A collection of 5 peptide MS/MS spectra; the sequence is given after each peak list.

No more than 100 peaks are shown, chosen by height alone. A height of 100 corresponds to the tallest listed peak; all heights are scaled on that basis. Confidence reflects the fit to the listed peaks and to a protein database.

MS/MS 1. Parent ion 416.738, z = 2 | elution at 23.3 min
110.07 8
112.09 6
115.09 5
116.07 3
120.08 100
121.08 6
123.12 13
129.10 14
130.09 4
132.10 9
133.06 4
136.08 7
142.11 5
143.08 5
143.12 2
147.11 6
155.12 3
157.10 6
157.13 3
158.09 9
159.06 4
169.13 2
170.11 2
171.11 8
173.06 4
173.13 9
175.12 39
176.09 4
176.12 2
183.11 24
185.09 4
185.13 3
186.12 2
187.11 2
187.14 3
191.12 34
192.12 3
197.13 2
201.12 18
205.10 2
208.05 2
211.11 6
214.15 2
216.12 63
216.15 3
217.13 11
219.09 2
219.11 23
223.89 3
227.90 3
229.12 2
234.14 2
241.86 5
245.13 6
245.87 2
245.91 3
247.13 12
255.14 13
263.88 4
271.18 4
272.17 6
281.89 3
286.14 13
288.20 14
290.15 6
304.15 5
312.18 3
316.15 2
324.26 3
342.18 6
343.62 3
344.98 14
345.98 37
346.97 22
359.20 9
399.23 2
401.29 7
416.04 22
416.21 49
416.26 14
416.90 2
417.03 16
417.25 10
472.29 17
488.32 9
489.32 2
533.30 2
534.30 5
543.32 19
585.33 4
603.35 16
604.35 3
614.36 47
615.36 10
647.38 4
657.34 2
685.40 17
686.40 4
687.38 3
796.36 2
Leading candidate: FAAALSPR, confident
Monoisotopic mass: 831.4603 Da | Share of listed intensity explained: 38%
What each peak is: 120.08: Imm-F, 614.36: y6, 175.12: y1, 191.12: a2, 219.11: b2, 543.32: y5, 472.29: y4, 685.40: y7, 255.14: y2-NH3, 615.36: y6 13C, 158.09: y1-NH3, 359.20: y3, 272.17: y2, 121.08: Imm-F 13C, 290.15: b3, 342.18: y3-NH3, 112.09: Imm-R-NH3, 686.40: y7 13C, 192.12: a2 13C, 176.12: y1 13C

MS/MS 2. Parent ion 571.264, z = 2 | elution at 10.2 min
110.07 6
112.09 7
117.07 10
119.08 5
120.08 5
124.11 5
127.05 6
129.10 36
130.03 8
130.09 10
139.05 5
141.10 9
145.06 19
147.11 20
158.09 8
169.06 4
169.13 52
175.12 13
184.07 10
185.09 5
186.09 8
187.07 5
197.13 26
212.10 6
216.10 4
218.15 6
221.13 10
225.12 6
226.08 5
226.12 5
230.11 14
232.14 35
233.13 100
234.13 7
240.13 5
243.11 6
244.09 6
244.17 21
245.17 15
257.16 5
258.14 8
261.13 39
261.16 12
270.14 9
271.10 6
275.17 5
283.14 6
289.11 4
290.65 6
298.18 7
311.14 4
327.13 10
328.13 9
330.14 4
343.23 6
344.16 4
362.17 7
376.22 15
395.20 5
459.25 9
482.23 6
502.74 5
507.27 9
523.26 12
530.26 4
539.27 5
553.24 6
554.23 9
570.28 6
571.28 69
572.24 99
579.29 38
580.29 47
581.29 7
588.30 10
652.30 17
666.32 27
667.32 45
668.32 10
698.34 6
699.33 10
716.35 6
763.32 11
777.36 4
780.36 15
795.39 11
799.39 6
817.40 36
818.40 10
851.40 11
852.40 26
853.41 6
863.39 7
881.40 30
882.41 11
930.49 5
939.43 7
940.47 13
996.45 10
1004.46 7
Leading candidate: M(ox)LTQEM(ox)TQK, confident
Monoisotopic mass: 1140.5155 Da | Share of listed intensity explained: 34%
What each peak is: 233.13: a2, 261.13: b2, 129.10: y1-H2O, 817.40: y7-CH4SO, 881.40: y7, 197.13: b2-CH4SO, 147.11: y1, 652.30: y5, 780.36: y6, 376.22: y3, 523.26: y4, 882.41: y7 13C, 763.32: y6-NH3, 818.40: y7-CH4SO 13C, 130.09: y1-NH3, 588.30: y5-CH4SO, 459.25: y4-CH4SO, 258.14: y2-NH3, 234.13: a2 13C, 362.17: b3, 298.18: b3-CH4SO, 863.39: y7-H2O, 716.35: y6-CH4SO, 275.17: y2, 539.27: precursor-CH4SO++, 257.16: y2-H2O, 930.49: y8-CH4SO, 344.16: b3-H2O

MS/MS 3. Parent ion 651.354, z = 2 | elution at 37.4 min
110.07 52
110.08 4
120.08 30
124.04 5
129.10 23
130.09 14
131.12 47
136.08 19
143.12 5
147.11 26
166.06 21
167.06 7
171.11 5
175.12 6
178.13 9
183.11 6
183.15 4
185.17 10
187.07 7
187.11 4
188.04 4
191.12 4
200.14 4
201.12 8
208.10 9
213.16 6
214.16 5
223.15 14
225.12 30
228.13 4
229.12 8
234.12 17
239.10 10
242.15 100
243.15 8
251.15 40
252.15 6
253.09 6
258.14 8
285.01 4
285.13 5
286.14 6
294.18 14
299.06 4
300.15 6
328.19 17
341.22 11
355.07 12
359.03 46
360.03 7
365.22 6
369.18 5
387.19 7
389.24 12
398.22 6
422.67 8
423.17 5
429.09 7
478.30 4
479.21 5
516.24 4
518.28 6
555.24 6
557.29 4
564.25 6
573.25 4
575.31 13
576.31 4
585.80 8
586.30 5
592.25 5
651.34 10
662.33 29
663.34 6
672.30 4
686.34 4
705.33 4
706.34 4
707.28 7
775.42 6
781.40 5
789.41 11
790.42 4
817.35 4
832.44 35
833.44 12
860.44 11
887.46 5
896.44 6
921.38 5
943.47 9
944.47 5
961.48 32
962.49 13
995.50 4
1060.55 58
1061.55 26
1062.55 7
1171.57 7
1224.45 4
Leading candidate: LQVEGLSGELEK, confident
Monoisotopic mass: 1300.6874 Da | Share of listed intensity explained: 44%
What each peak is: 242.15: b2, 1060.55: y10, 832.44: y8, 961.48: y9, 225.12: b2-NH3, 662.33: y6, 1061.55: y10 13C, 147.11: y1, 129.10: y1-H2O, 130.09: y1-NH3, 575.31: y5, 962.49: y9 13C, 389.24: y3, 341.22: b3, 943.47: y9-H2O, 243.15: b2 13C, 585.80: y11-H2O++, 258.14: y2-H2O, 387.19: EGLS internal, 1171.57: y11-NH3, 286.14: VEG internal, 300.15: EGL internal, 518.28: y4, 896.44: b9-NH3, 663.34: y6 13C, 775.42: y7, 586.30: y11-H2O++ 13C, 214.16: a2, 576.31: y5 13C, 557.29: y5-H2O

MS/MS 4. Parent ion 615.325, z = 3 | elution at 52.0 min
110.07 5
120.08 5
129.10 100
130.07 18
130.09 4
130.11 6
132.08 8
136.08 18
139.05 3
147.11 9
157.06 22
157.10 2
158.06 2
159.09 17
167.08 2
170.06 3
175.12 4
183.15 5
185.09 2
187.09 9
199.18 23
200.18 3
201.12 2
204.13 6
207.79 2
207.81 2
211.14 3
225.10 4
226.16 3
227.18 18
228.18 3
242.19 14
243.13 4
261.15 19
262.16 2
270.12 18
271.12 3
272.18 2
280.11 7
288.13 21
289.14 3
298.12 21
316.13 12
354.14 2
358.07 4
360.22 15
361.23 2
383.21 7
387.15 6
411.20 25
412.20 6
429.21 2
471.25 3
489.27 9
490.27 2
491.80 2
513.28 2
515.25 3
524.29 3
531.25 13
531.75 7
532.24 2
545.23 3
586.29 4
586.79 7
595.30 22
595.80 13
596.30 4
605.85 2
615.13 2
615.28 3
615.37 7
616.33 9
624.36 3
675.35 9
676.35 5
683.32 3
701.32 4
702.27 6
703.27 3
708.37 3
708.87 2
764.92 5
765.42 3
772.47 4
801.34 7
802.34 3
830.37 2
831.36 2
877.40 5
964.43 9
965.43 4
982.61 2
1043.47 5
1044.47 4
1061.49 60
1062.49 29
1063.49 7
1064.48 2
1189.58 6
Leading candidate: EWLLIKPSSDWEVGGK, confident
Monoisotopic mass: 1842.9516 Da | Share of listed intensity explained: 72%
What each peak is: 129.10: y1-H2O, 1061.49: y10, 1062.49: y10 13C, 411.20: b3-H2O, 199.18: LL-CO internal, 595.30: y11++, 288.13: a2, 298.12: b2-H2O, 261.15: y3, 227.18: LL internal, 159.09: Imm-W, 360.22: y4, 242.19: IK internal, 595.80: y11++ 13C, 531.25: y10++, 316.13: b2, 964.43: y9, 489.27: y5, 147.11: y1, 675.35: y6, 1063.49: y10 13C2, 586.79: y11-NH3++, 531.75: y10++ 13C, 387.15: PSSD internal, 702.27: PSSDWE internal, 1189.58: y11, 412.20: b3-H2O 13C, 204.13: y2, 130.11: y1-H2O 13C, 764.92: y14++, 1043.47: y10-H2O, 877.40: y8, 676.35: y6 13C, 586.29: y11-H2O++, 130.09: y1-NH3, 1044.47: y10-H2O 13C, 596.30: y11++ 13C2, 524.29: b4-H2O, 226.16: KP internal, 471.25: y5-H2O, 765.42: y14++ 13C, 703.27: PSSDWE internal 13C, 228.18: LL internal 13C, 289.14: a2 13C, 200.18: LL-CO internal 13C, 167.08: PS-H2O internal, 361.23: y4 13C, 429.21: b3, 185.09: PS internal, 157.10: VG internal, 262.16: y3 13C, 1064.48: y10 13C3, 490.27: y5 13C

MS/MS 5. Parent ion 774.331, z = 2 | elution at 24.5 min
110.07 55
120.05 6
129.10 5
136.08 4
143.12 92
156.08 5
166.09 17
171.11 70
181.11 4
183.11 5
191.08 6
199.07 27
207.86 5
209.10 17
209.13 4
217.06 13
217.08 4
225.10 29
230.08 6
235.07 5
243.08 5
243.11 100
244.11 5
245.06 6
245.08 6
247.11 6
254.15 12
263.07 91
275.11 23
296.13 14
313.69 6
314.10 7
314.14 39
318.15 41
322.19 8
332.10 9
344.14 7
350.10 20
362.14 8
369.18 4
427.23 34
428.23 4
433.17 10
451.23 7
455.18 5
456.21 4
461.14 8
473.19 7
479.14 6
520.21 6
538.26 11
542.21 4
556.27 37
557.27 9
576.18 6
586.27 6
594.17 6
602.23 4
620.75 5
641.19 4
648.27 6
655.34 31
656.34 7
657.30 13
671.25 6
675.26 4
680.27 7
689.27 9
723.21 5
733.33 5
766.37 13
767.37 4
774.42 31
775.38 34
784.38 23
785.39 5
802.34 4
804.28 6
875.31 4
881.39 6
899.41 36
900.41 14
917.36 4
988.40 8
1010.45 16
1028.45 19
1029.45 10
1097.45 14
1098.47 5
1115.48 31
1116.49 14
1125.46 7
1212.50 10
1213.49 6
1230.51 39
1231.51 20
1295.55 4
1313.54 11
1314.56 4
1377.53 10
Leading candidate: AVM(ox)DSEDEVELAHS, confident
Monoisotopic mass: 1546.6457 Da | Share of listed intensity explained: 76%
What each peak is: 243.11: y2, 143.12: a2, 263.07: M(ox)D internal, 171.11: b2, 110.07: Imm-H, 318.15: b3, 1230.51: y11, 314.14: y3, 556.27: y5, 899.41: y8, 427.23: y4, 1115.48: y10, 655.34: y6, 225.10: y2-H2O, 784.38: y7, 350.10: M(ox)DS internal, 1231.51: y11 13C, 1028.45: y9, 209.10: AH internal, 1010.45: y9-H2O, 1097.45: y10-H2O, 900.41: y8 13C, 296.13: y3-H2O, 1116.49: y10 13C, 766.37: y7-H2O, 254.15: b3-CH4SO, 1313.54: y12-CH4SO, 538.26: y5-H2O, 433.17: b4, 1377.53: y12, 1029.45: y9 13C, 1212.50: y11-H2O, 557.27: y5 13C, 689.27: y12++, 362.14: VM(ox)D internal, 322.19: LAH internal, 344.14: DEV internal, 656.34: y6 13C, 680.27: y12-H2O++, 473.19: EDEV internal, 451.23: ELAH internal, 247.11: VM(ox) internal, 1213.49: y11-H2O 13C, 881.39: y8-H2O, 520.21: b5, 479.14: M(ox)DSE internal, 244.11: y2 13C, 235.07: M(ox)D-CO internal, 785.39: y7 13C, 456.21: b5-CH4SO, 369.18: b4-CH4SO, 875.31: b8-H2O, 428.23: y4 13C, 767.37: y7-H2O 13C, 181.11: AH-CO internal

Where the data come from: The protease used was trypsin. Instrument and fragmentation method: Q Exactive, HCD.